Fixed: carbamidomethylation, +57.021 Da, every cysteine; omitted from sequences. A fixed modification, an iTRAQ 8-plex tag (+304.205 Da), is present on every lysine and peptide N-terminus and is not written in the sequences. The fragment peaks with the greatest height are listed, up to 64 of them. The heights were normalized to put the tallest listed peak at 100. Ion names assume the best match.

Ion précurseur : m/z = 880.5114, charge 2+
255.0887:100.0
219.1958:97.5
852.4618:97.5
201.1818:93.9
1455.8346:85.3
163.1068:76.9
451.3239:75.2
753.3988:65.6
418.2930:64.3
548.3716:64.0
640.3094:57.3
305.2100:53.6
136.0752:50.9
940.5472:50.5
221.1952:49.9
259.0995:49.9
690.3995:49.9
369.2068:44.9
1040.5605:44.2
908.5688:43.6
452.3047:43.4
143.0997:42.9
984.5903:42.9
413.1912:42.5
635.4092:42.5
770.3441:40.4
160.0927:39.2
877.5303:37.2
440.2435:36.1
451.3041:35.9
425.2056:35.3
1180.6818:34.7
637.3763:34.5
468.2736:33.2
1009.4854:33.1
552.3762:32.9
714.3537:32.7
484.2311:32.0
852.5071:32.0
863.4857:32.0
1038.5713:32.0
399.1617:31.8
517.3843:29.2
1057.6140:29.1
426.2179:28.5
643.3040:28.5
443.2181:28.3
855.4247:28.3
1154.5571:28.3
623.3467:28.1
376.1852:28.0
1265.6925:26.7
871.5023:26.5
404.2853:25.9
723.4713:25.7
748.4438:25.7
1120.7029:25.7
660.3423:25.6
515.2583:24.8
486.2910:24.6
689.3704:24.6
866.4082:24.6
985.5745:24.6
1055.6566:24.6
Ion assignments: 451.3239 y1, 552.3762 y2, 908.5688 y5, 1120.7029 y7, 468.2736 b1, 753.3988 b4, 852.4618 b5, 1038.5713 b6, 871.5023 p-H2O++, 136.0752 immonium Y
Candidate peptides:
1. YGDLVWGLTK - secure, 99%
Elemental formula: C69[13C]14H130N18[15N]2O21
Calculated monoisotopic mass: 1759.0130 Da
Backbone bonds with an ion: 7 of 9
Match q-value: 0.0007
Observed mass: 1759.008 Da
Order not fixed by the main ion series: G2-D3, G7-L8

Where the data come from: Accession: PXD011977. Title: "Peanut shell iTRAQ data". Taxonomy: Arachis hypogaea. Conditions of this sample: run type: fraction series; material: shell; extract: high-pH reversed-phase peptide fraction; itraq channels: mixed treatment conditions. Proteolysis: trypsin. What were the spectra measured on? TripleTOF 5600.